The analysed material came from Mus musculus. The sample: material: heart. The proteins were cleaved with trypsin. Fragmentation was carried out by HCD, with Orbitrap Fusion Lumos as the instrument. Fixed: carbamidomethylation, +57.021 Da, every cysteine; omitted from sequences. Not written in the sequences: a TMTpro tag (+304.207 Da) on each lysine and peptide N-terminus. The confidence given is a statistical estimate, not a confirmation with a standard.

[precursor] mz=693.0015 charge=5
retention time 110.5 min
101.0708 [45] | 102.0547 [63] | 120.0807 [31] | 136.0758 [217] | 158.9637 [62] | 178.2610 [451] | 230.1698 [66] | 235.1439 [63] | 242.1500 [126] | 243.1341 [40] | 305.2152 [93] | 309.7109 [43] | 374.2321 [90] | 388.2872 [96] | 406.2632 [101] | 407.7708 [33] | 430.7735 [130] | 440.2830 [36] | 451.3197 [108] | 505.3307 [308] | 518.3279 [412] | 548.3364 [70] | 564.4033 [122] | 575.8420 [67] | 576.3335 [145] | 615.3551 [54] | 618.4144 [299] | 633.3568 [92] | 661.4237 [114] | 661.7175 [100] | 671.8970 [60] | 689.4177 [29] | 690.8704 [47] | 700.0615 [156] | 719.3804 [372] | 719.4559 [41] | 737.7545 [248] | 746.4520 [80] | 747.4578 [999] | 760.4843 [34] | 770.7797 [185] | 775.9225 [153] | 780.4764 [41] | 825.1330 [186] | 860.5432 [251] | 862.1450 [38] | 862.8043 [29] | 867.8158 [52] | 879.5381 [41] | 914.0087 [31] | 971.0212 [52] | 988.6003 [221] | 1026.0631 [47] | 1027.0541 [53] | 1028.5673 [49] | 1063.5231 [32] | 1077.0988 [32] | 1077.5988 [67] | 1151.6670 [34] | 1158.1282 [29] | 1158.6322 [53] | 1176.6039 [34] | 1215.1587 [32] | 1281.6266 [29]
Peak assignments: 451.3197 y1, 564.4033 y2, 780.4764 y4, 518.3279 y6²⁺, 575.8420 y7²⁺, 633.3568 y8²⁺, 690.8704 y9²⁺, 719.3804 y10²⁺, 775.9225 y11²⁺, 661.7175 y12³⁺, 700.0615 y13³⁺, 737.7545 y14³⁺, 770.7797 y15³⁺, 825.1330 y16³⁺, 867.8158 y17³⁺, 406.2632 b1, 505.3307 b2, 618.4144 b3, 747.4578 b4, 860.5432 b5, 988.6003 b6, 1151.6670 b7, 661.4237 y3-H2O, 242.1500 internal LQ, 243.1341 internal LE, 548.3364 internal DK, 760.4843 internal VLDK, 101.0708 imm Q, 102.0547 imm E, 136.0758 imm Y, 305.2152 cleaved tag
Putative peptide: TVLELQYVLDKLGDDDVRTDLK, near certain, 99%
PTMs: only the fixed ones; Calculated mass: 3459.9646 Da; Mass error: +1.9 ppm; Share of listed intensity explained: 71%; Cleavages seen: 19 of 21; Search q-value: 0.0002; Taxon: Mus musculus; Precursor neutral mass: 3459.971 Da; Order not shown by the fragments: V17-R18, T19-D20